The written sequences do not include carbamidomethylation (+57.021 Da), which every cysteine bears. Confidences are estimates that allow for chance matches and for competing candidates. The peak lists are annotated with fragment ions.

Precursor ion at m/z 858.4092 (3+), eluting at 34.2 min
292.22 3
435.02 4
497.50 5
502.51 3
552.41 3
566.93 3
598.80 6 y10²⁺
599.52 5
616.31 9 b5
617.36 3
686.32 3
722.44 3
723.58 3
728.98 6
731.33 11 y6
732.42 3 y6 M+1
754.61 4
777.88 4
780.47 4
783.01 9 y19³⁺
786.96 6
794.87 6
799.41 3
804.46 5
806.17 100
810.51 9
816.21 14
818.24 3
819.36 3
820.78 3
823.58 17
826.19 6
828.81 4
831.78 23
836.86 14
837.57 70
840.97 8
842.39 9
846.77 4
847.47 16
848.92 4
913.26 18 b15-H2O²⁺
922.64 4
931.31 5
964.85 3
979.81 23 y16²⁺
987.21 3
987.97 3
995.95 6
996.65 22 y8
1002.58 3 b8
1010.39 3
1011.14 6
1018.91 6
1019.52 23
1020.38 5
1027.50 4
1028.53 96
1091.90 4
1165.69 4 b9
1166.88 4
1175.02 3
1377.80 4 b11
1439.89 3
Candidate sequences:
- LNYKPQEEYPDLSKHNN(deam)HM(ox)AK | very low, 20%
- LNYKPQEEYPDLSKHN(deam)NHM(ox)AK | very low, 20%
- another sequence or form | low, 60%
The peaks do not settle the modification site.

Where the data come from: Sample organism: Mus musculus. The digestion used trypsin. Instrument used: LTQ Orbitrap Elite. Fragmentation used: CID. Expect fragment mass errors of up to 0.5 m/z.